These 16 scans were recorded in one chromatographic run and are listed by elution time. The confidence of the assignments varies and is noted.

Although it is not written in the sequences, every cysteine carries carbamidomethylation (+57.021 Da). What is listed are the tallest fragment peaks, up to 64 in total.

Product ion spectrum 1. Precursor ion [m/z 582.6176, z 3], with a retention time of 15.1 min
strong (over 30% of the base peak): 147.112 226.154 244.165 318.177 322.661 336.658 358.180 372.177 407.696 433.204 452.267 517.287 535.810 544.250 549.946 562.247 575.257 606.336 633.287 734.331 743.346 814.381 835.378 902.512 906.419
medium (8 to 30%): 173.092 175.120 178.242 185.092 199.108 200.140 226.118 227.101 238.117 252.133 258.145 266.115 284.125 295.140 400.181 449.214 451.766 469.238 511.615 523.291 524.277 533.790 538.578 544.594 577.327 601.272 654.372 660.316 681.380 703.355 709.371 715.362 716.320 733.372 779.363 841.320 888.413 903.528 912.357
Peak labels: {"y1 +K": 147.112, "y4 +PHA": 452.267, "y6 +PG": 606.336, "y9 +PAK": 902.512, "y9²⁺": 451.766, "y11²⁺ +PA": 535.810, "y14²⁺ +PGT[Phospho]": 703.355, "b3 +[Gln->pyro-Glu]-QAT": 284.125, "y2-H2O": 200.140, "y12-H3PO4²⁺": 577.327, "y14-H3PO4²⁺": 654.372, "b3-H2O": 266.115, "b12-NH3²⁺": 562.247}
Hits:
  [Gln->pyro-Glu]-QATGPGT[Phospho]PAPAKPGPHAK (high, 90%)
Explained intensity: 19%
Taxon: Mus musculus

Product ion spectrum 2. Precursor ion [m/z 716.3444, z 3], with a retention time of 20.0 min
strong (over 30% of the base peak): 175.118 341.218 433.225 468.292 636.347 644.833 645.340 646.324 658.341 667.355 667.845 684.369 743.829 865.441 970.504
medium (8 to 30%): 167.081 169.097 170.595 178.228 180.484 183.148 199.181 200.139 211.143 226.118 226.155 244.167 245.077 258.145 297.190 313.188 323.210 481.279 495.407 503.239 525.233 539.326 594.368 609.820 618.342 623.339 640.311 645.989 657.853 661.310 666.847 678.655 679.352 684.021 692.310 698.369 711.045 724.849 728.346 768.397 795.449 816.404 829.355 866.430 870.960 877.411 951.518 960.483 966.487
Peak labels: {"y2 +PK": 244.167, "y3 +P": 341.218, "y8": 768.397, "y9 +P": 865.441, "y9²⁺": 433.225, "y10 +T": 966.487, "y14²⁺": 728.346, "b2 +IP": 211.143, "y2-H2O": 226.155, "y3-H2O": 323.210, "y14-H3PO4²⁺": 679.352, "b6-H3PO4": 594.368, "a2": 183.148, "internal PAK": 297.190, "internal PPGSGE": 525.233}
Hits:
  IPAKTT[Phospho]PS[Phospho]PKTPPGSGEPPK (low, 60%)
  IPAKT[Phospho]TPS[Phospho]PKTPPGSGEPPK (very low, 25%)
The fragments leave the site open.
Taxon: Mus musculus

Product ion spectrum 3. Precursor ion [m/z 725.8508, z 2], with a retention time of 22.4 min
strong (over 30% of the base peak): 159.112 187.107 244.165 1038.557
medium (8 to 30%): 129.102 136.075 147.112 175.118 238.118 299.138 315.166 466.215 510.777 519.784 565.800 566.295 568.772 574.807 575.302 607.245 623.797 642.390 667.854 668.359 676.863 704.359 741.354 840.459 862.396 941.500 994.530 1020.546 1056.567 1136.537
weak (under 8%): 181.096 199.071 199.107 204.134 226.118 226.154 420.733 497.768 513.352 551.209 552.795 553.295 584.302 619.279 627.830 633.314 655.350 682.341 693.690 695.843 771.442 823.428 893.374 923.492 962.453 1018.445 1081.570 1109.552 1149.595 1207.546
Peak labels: {"y1 +K": 147.112, "y2 +P": 244.165, "y4 +RI": 513.352, "y5 +E": 642.390, "y6 +E": 771.442, "y9 +PTS[Phospho]": 1136.537, "y9²⁺": 568.772, "y11²⁺ +VQ": 682.341, "b2 +SV": 187.107, "b3 +Q": 315.166, "b10": 1207.546, "y1-H2O": 129.102, "y2-H2O": 226.154, "y7-H3PO4": 840.459, "y7-H3PO4²⁺": 420.733, "y8-H3PO4": 941.500, "y9-H3PO4": 1038.557, "y9-H3PO4²⁺": 519.784, "y10-H2O²⁺": 623.797, "b10-H3PO4": 1109.552, "a2": 159.112, "precursor-H3PO4²⁺": 676.863, "internal PT-H2O": 181.096, "internal PT": 199.107, "internal QP": 226.118}
Hits:
  SVQPTS[Phospho]EERIPK (very high, 98%)
Explained intensity: 52%
Taxon: Mus musculus

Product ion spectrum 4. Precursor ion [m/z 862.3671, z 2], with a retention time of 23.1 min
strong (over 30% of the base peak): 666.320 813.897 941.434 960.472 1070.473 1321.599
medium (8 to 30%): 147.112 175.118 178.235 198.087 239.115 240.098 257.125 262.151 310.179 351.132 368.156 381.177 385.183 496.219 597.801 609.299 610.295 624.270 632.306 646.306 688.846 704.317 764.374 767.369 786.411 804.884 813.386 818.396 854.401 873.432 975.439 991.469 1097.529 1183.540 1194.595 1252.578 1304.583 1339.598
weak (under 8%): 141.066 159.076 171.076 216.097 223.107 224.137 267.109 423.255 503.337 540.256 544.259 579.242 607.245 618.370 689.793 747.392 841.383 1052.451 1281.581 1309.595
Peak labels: {"y1 +R": 175.118, "y2 +S": 262.151, "y5 +PSY": 609.299, "y6 +G": 666.320, "y7 +T": 767.369, "y8 +S": 854.401, "y9 +S": 941.434, "y10 +E": 1070.473, "b2 +AS": 159.076, "y12-H3PO4": 1252.578, "b2-H2O": 141.066}
Hits:
  ASQSS[Phospho]LESSTGPSYSR (moderate, 80%)
  ASQS[Phospho]SLESSTGPSYSR (very low, 20%)
The fragments leave the site open.
Taxon: Mus musculus

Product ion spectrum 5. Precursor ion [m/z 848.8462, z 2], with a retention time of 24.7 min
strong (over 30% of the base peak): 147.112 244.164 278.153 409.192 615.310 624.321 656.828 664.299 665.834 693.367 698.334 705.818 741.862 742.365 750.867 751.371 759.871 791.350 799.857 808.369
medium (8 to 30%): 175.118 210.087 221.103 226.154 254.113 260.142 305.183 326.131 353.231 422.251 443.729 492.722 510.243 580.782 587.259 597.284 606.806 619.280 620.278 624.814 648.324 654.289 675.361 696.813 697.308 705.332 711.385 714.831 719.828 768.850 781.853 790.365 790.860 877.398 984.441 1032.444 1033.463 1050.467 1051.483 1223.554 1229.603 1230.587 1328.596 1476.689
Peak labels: {"y1 +K": 147.112, "y2 +M": 278.153, "y3 +M": 409.192, "y4 +T": 510.243, "y5 +S": 597.284, "y6 +G": 654.289, "y8 +PG": 808.369, "y12²⁺": 664.299, "y13²⁺ +T": 714.831, "y2-H2O": 260.142, "y8-H2O": 790.365, "y9-H3PO4": 877.398, "y12-H3PO4": 1229.603, "y12-H3PO4²⁺": 615.310, "y13-H3PO4²⁺": 665.834, "y13-H2O²⁺": 705.818, "b7-H3PO4": 791.350, "precursor-H3PO4²⁺": 799.857, "internal PVR": 353.231}
Hits:
  TS[Phospho]TPVRS[Phospho]PGGSTMMK (low, 50%)
  T[Phospho]STPVRS[Phospho]PGGSTMMK (very low, 25%)
  TST[Phospho]PVRS[Phospho]PGGSTMMK (very low, 20%)
The fragments leave the site open.
Taxon: Mus musculus

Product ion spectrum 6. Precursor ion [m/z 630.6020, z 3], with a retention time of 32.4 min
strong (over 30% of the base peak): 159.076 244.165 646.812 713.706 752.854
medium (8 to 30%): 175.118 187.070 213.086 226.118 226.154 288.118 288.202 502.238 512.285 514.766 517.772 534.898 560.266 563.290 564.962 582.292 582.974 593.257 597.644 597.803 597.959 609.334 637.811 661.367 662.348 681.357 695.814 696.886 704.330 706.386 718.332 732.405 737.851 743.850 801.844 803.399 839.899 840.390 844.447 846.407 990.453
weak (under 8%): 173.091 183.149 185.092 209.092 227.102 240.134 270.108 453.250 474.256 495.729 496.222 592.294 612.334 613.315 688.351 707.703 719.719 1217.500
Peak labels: {"y1 +R": 175.118, "y2 +I": 288.202, "y8²⁺": 502.238, "y13²⁺": 801.844, "y13³⁺": 534.898, "b2 +TG": 159.076, "b3 +E": 288.118, "y8-H3PO4²⁺": 453.250, "y9-H3PO4²⁺": 517.772, "y10-H3PO4²⁺": 582.292, "y11-H3PO4²⁺": 646.812, "y12-H3PO4²⁺": 704.330, "y13-H3PO4²⁺": 752.854, "b3-H2O": 270.108}
Hits:
  TGEPDEEEGTFRSS[Phospho]IR (low, 50%)
  TGEPDEEEGTFRS[Phospho]SIR (very low, 25%)
  TGEPDEEEGT[Phospho]FRSSIR (very low, 20%)
The fragments leave the site open.
Taxon: Mus musculus

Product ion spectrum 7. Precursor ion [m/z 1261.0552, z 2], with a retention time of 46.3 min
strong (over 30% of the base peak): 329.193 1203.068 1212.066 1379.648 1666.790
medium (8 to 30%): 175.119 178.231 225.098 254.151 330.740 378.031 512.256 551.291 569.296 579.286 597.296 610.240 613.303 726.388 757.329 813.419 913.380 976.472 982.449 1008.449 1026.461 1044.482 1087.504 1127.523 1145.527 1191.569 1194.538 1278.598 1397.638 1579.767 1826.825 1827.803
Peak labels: {"y1 +R": 175.119, "y3 +PG": 329.193, "y6 +GGS[Phospho]": 610.240, "b6": 597.296, "b7 +C": 757.329, "b10 +SSL": 1044.482, "b11 +T": 1145.527, "y6-H3PO4": 512.256, "y7-H3PO4": 613.303, "y8-H3PO4": 726.388, "y9-H3PO4": 813.419, "y12-H3PO4": 1191.569, "y13-H3PO4": 1278.598, "y14-H3PO4": 1379.648, "y16-H3PO4": 1579.767, "y17-H3PO4": 1666.790, "y18-H3PO4": 1826.825, "y19-H3PO4²⁺": 982.449, "b3-H2O": 254.151, "b6-H2O": 579.286, "b9-H2O": 913.380, "b10-H2O": 1026.461, "b11-H2O": 1127.523, "precursor-H3PO4²⁺": 1212.066, "internal SH": 225.098}
Hits:
  GTLTSHCSSLTSSQYSLTGGS[Phospho]PGR (very high, 99%)
Explained intensity: 75%
Taxon: Mus musculus

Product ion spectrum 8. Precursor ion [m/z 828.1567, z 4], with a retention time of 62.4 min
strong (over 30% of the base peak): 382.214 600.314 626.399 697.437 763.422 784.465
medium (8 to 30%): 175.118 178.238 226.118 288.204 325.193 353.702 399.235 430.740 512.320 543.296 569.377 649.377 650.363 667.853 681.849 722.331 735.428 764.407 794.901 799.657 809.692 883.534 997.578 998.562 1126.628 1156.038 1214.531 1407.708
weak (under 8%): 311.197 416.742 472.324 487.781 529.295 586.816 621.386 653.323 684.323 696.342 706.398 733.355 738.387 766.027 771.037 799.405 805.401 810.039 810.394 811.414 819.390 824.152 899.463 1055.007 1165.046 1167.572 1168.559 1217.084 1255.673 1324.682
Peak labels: {"y1 +R": 175.118, "y2 +L": 288.204, "y4 +AI": 472.324, "y5 +P": 569.377, "y6 +G": 626.399, "y7 +A": 697.437, "y8 +S": 784.465, "y9 +V": 883.534, "y10 +N": 997.578, "y11 +E": 1126.628, "y12 +E": 1255.673, "b3 +RLE": 399.235, "b4 +I": 512.320, "b5 +H": 649.377, "b5²⁺": 325.193, "b6 +G": 706.398, "b6²⁺": 353.702, "b7 +G": 763.422, "b7²⁺": 382.214, "b8²⁺ +P": 430.740, "b10²⁺ +PQ": 543.296, "b11²⁺ +N": 600.314, "b12²⁺ +Y": 681.849, "b13²⁺ +I": 738.387, "b21³⁺": 809.692, "y13-H3PO4": 1324.682, "b21-H3PO4²⁺": 1165.046, "a5": 621.386, "a7": 735.428, "internal PQ": 226.118}
Hits:
  RLEIHGGPPQNYISSHTS[Phospho]EENVSAGPAILR (low, 60%)
  RLEIHGGPPQNYISS[Phospho]HTSEENVSAGPAILR (very low, 20%)
  RLEIHGGPPQNYIS[Phospho]SHTSEENVSAGPAILR (very low, 10%)
  RLEIHGGPPQNYISSHT[Phospho]SEENVSAGPAILR (very low, 10%)
The fragments leave the site open.
Taxon: Mus musculus

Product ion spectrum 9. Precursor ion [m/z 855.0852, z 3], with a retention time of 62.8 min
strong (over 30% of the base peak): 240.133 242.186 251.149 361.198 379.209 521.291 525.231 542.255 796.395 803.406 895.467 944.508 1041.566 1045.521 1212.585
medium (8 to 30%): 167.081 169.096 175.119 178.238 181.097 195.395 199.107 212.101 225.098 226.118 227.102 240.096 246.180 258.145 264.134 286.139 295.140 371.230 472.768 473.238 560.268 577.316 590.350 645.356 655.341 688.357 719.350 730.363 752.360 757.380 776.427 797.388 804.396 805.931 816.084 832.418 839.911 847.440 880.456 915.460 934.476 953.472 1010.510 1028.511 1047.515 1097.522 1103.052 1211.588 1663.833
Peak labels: {"y2 +VK": 246.180, "y6": 590.350, "y7 +W": 776.427, "y9 +PA": 944.508, "y9²⁺": 472.768, "y10 +P": 1041.566, "y10²⁺": 521.291, "b2 +HL": 251.149, "b3 +Q": 379.209, "b5 +PT": 577.316, "b7 +PE": 803.406, "b9 +PQ": 1028.511, "b3-H2O": 361.198, "b9-H2O": 1010.510, "b10-H3PO4": 1097.522}
Hits:
  HLQPTPEPQS[Phospho]PTEPPAWGSSIVK (high, 85%)
  HLQPTPEPQSPT[Phospho]EPPAWGSSIVK (very low, 5%)
The fragments leave the site open.
Explained intensity: 35%
Taxon: Mus musculus

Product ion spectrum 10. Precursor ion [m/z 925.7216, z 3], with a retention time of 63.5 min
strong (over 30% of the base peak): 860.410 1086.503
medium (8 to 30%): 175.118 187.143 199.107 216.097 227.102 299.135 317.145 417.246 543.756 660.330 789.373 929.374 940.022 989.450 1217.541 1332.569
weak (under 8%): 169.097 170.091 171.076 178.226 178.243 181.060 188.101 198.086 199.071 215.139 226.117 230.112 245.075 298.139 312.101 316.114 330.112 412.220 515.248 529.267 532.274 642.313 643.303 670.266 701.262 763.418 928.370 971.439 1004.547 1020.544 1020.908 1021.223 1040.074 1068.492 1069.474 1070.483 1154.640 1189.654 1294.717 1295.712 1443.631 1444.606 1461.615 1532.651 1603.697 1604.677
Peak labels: {"y1 +R": 175.118, "y3 +LE": 417.246, "y4 +D": 532.274, "y5 +Q": 660.330, "y6 +E": 789.373, "y7 +A": 860.410, "y8 +E": 989.450, "y9 +P": 1086.503, "y9²⁺": 543.756, "y10 +M": 1217.541, "y11 +D": 1332.569, "y12 +E": 1461.615, "y13 +A": 1532.651, "y14 +A": 1603.697, "b2 +QS": 216.097, "y4-NH3": 515.248, "y5-H2O": 642.313, "y5-NH3": 643.303, "y8-H2O": 971.439, "y9-H2O": 1068.492, "y9-NH3": 1069.474, "b2-H2O": 198.086, "b2-NH3": 199.071, "b3-NH3": 330.112, "a2": 188.101, "internal PE-CO": 199.107, "internal PE": 227.102, "internal ED": 245.075, "internal PEA": 298.139, "internal AED": 316.114, "internal PEAEQD": 670.266, "y9-NH3 M+1": 1070.483}
Hits:
  QSMSS[Phospho]QSLDKAAEDMPEAEQDLER (low, 40%)
  QSMSSQS[Phospho]LDKAAEDMPEAEQDLER (very low, 35%)
  QSMS[Phospho]SQSLDKAAEDMPEAEQDLER (very low, 25%)
The fragments leave the site open.
Taxon: Mus musculus

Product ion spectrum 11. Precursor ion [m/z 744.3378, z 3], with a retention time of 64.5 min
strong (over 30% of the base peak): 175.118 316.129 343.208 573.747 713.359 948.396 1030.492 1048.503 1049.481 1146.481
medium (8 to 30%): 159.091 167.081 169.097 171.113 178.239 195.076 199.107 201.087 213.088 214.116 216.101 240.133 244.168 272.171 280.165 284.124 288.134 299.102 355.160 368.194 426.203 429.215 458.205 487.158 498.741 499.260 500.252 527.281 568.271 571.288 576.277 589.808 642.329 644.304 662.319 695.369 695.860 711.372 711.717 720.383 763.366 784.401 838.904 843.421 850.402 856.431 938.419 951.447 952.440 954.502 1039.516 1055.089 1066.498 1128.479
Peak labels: {"y1 +R": 175.118, "y3 +PA": 343.208, "y8": 948.396, "y10 +PT": 1146.481, "y10²⁺": 573.747, "b2 +WE": 316.129, "b3 +I": 429.215, "b4 +A": 500.252, "b5 +A": 571.288, "b6 +A": 642.329, "b7 +A": 713.359, "b8 +A": 784.401, "y5-H3PO4": 499.260, "y6-H3PO4": 662.319, "y7-H3PO4": 763.366, "y8-H3PO4": 850.402, "y9-H3PO4": 951.447, "y10-H3PO4": 1048.503, "y10-H2O": 1128.479, "a2": 288.134, "internal AP": 169.097, "internal PT-CO": 171.113, "internal PT": 199.107, "internal AE": 201.087, "imm. W": 159.091}
Hits:
  WEIAAAAAETAPTSTYSS[Phospho]PAR (moderate, 80%)
  WEIAAAAAETAPTSTYS[Phospho]SPAR (very low, 15%)
The fragments leave the site open.
Taxon: Mus musculus

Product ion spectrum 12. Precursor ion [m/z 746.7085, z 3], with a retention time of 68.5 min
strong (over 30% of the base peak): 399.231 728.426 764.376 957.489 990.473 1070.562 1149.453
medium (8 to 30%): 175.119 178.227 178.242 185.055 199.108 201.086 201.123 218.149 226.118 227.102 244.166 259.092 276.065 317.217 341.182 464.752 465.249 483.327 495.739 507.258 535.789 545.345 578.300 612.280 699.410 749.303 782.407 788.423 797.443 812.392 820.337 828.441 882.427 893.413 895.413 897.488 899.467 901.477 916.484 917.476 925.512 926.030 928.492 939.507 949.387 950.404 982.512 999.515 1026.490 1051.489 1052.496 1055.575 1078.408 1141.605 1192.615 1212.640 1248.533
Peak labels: {"y2 +AK": 218.149, "y3 +V": 317.217, "y8": 728.426, "b5": 483.327, "b8 +SEE": 828.441, "b9 +E": 957.489, "b10 +L": 1070.562, "b10²⁺": 535.789, "b11 +A": 1141.605, "b12 +A": 1212.640, "y2-NH3": 201.123, "y9-H3PO4": 797.443, "y9-H3PO4²⁺": 399.231, "y10-H3PO4": 928.492, "y10-H3PO4²⁺": 464.752, "y11-H3PO4": 999.515, "internal PTAA": 341.182, "y10-H3PO4²⁺ M+1": 465.249}
Hits:
  KGAILSEEELAAMS[Phospho]PTAAAVAK (very high, 99%)
Explained intensity: 36%
Taxon: Mus musculus

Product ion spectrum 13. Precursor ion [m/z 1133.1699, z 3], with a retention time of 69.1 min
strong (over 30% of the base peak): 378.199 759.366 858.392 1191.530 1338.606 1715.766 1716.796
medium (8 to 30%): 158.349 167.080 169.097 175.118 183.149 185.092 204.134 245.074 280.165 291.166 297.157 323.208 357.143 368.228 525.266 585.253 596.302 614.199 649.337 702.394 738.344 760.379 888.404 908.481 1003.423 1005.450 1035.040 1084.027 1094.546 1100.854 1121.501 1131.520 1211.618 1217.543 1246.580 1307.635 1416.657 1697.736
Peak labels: {"y2 +GK": 204.134, "y3 +S": 291.166, "y4 +S": 378.199, "y5 +F": 525.266, "y6 +A": 596.302, "y7 +Y": 759.366, "y8 +E": 888.404, "y9 +D": 1003.423, "y10 +K": 1131.520, "y13 +GLD": 1416.657, "y16 +PSD": 1715.766, "y16²⁺": 858.392, "y16-H2O": 1697.736, "b4-H3PO4": 368.228, "b9-H3PO4": 908.481, "b11-H3PO4": 1094.546, "b13-H3PO4": 1338.606, "internal PS-H2O": 167.080, "internal PS": 185.092, "internal ED": 245.074, "internal PSDGLD": 585.253}
Hits:
  VKAS[Phospho]PITNDGEDEFVPSDGLDKDEYAFSSGK (high, 90%)
  VKASPIT[Phospho]NDGEDEFVPSDGLDKDEYAFSSGK (very low, 5%)
The fragments leave the site open.
Explained intensity: 58%
Taxon: Mus musculus

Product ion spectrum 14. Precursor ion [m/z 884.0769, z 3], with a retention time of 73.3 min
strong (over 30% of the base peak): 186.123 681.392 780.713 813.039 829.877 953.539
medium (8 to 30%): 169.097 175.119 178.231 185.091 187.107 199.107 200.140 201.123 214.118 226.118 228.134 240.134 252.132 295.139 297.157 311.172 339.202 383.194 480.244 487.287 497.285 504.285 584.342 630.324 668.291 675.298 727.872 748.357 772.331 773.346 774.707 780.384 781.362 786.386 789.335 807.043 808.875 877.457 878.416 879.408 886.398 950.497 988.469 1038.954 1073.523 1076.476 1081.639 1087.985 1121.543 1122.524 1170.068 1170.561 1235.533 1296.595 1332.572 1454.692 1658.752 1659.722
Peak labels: {"y5": 487.287, "y6 +P": 584.342, "y7 +P": 681.392, "y22³⁺": 813.039, "b2 +NV": 214.118, "b3 +P": 311.172, "y4-NH3²⁺": 187.107, "y10-H3PO4²⁺": 504.285, "y21-H3PO4²⁺": 1121.543, "y22-H3PO4²⁺": 1170.068, "a2": 186.123, "internal PPG": 252.132, "internal PGLD": 383.194, "internal PPGLD": 480.244, "internal PGLDEY": 675.298, "y22-H3PO4²⁺ M+1": 1170.561}
Hits:
  NVPPGLDEYNPFSDS[Phospho]RTPPPGSVK (low, 55%)
  NVPPGLDEYNPFSDSRT[Phospho]PPPGSVK (very low, 30%)
The fragments leave the site open.
Taxon: Mus musculus

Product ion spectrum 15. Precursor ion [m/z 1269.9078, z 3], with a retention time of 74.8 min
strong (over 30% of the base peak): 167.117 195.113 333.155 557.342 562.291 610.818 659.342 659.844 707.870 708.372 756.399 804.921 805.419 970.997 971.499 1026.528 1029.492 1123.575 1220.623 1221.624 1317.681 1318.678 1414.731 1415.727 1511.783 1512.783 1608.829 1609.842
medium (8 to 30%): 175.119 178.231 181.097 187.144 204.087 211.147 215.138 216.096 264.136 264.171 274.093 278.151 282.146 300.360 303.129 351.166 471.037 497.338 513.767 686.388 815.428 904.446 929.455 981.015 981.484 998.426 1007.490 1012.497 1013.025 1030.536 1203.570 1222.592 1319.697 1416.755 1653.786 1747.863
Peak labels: {"y1 +R": 175.119, "y5": 557.342, "y6 +E": 686.388, "y7 +E": 815.428, "y8 +N": 929.455, "y9 +P": 1026.528, "y9²⁺": 513.767, "y10 +P": 1123.575, "y10²⁺": 562.291, "y11 +P": 1220.623, "y11²⁺": 610.818, "y12 +P": 1317.681, "y12²⁺": 659.342, "y13 +P": 1414.731, "y13²⁺": 707.870, "y14 +P": 1511.783, "y14²⁺": 756.399, "y15 +P": 1608.829, "y15²⁺": 804.921, "b2 +TL": 215.138, "y20-H3PO4²⁺": 1030.536, "a2": 187.144, "internal PP-CO": 167.117, "internal PP": 195.113, "internal SQ": 216.096, "internal PPS-H2O": 264.136, "internal PPS": 282.146, "internal NTS": 303.129, "y12²⁺ M+1": 659.844, "y13²⁺ M+1": 708.372, "y15²⁺ M+1": 805.419, "y11 M+1": 1221.624, "y12 M+1": 1318.678, "y13 M+1": 1415.727, "y14 M+1": 1512.783, "y15 M+1": 1609.842}
Hits:
  TLGSQS[Phospho]FNTSDSTMLT[Phospho]PPSSPPPPPPPNEEPATLR (very low, 15%)
  TLGS[Phospho]QSFNTSDSTMLT[Phospho]PPSSPPPPPPPNEEPATLR (very low, 10%)
  TLGSQS[Phospho]FNTSDSTMLTPPSS[Phospho]PPPPPPPNEEPATLR (very low, 10%)
  TLGS[Phospho]QSFNTSDSTMLTPPSS[Phospho]PPPPPPPNEEPATLR (very low, 5%)
The fragments leave the site open.

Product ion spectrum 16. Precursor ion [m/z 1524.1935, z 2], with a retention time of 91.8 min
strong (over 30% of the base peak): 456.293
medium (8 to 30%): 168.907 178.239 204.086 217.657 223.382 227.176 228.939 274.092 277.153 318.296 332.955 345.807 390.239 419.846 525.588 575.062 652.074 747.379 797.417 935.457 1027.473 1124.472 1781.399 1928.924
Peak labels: {"y4": 456.293, "y7 +PED": 797.417, "b2 +IL": 227.176, "b3 +Y": 390.239, "internal LY": 277.153}
Hits:
  ILYLEDLDLSSSESGTTVCS[Phospho]PEDPALR (low, 40%)

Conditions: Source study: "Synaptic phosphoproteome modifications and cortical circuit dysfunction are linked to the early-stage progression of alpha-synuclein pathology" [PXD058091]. Biological source: Mus musculus. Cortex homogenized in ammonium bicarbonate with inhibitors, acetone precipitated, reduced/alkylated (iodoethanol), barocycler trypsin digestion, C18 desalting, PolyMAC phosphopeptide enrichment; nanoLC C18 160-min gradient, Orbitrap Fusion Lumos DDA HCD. Experimental condition: strain: C57; material: sensorimotor cortex homogenate; treatment: alpha-synuclein preformed fibrils; time: 3 months post-injection; extract: phosphopeptide enrichment (PolyMAC). The digest was prepared with trypsin. Tandem mass spectra were obtained on Orbitrap Fusion Lumos by means of HCD fragmentation.